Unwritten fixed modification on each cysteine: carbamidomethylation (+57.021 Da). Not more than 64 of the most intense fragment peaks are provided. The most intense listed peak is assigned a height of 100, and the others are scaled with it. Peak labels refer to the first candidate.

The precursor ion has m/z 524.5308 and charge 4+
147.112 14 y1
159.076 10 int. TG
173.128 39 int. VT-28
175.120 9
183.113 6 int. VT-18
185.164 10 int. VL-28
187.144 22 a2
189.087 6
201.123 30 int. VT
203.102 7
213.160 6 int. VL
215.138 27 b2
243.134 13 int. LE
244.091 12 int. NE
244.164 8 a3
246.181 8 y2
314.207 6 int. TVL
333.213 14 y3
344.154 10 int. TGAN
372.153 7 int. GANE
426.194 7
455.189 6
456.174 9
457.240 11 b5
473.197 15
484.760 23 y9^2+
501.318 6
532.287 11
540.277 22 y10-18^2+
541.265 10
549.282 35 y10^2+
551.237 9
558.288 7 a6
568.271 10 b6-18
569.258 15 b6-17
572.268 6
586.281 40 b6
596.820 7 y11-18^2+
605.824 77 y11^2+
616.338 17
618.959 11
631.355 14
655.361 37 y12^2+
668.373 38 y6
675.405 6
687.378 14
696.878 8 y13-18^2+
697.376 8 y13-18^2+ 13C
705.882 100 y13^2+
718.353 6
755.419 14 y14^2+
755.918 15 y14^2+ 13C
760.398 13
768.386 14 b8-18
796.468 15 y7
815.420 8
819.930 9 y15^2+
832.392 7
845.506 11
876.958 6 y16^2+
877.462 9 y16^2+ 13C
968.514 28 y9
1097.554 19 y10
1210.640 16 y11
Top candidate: ITGANEVTVLEGDKPTHSVK
Assignment confidence: confident, 99%
Modifications: none | Mass error: -0.8 ppm | Bonds covered: 14 of 19 | Measured neutral mass: 2094.094 Da | Residues whose order the peaks leave open: I1-T2, G3-A4, G12-D13, P15-H17

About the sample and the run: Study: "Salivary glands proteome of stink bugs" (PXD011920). Recorded for this sample: material: salivary glands (mature females); extract: soluble protein, trypsin digest. The proteins underwent trypsin digestion. Instrument = Q Exactive Plus.